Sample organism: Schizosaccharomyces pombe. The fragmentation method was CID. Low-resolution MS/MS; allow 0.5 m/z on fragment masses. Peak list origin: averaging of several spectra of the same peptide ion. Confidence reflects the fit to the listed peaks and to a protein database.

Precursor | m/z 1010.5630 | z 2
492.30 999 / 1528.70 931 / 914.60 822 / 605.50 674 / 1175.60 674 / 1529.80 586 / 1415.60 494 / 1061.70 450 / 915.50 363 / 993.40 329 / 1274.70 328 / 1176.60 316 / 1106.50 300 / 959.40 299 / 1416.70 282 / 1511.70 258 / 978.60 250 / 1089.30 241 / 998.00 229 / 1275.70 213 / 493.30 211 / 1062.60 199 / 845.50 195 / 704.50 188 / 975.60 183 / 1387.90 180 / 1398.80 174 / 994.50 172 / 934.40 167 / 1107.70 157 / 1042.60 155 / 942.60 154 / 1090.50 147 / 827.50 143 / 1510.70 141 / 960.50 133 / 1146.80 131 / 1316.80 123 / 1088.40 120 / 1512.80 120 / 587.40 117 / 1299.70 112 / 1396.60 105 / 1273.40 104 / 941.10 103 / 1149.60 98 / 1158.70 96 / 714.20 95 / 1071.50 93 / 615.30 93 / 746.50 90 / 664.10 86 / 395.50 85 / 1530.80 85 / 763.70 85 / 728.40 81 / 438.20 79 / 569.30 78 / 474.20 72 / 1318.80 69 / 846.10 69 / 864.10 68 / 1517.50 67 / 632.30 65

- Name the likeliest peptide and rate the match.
  ITAAM[+15.9949]ELVNFPIVLPFTK, 99%

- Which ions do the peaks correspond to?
  474.20 -> y_4-H2O | 492.30 -> y_4 | 493.30 -> y_4 M+1 | 587.40 -> y_5-H2O | 605.50 -> y_5 | 615.30 -> b_6-H2O | 704.50 -> y_6 | 728.40 -> b_7-H2O | 746.50 -> b_7 | 827.50 -> b_8-H2O | 845.50 -> b_8 | 914.60 -> y_8 | 915.50 -> y_8 M+1 | 959.40 -> b_9 | 960.50 -> b_9 M+1 | 1061.70 -> y_9 | 1062.60 -> y_9 M+1 | 1088.40 -> b_10-H2O | 1106.50 -> b_10 | 1107.70 -> b_10 M+1 | 1158.70 -> y_10-NH3 | 1175.60 -> y_10 | 1176.60 -> y_10 M+1 | 1274.70 -> y_11 | 1275.70 -> y_11 M+1 | 1299.70 -> b_12-NH3 | 1316.80 -> b_12 | 1387.90 -> y_12 | 1398.80 -> b_13-NH3 | 1415.60 -> b_13 | 1416.70 -> b_13 M+1 | 1510.70 -> b_14-H2O | 1511.70 -> b_14-NH3 | 1512.80 -> b_14-NH3 M+1 | 1528.70 -> b_14 | 1529.80 -> b_14 M+1

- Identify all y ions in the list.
  y4, y5, y6, y8, y9, y10, y11 and y12.

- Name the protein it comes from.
  C-22 sterol desaturase ERG5 (erg5, O13820), residues 222 to 239.

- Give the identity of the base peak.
  m/z 492.30 represents y_4, namely the last 4 residues (PFTK), charge 1+.

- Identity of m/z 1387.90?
  The m/z 1387.90 peak is y_12, meaning the last 12 residues (LVNFPIVLPFTK), charge 1+.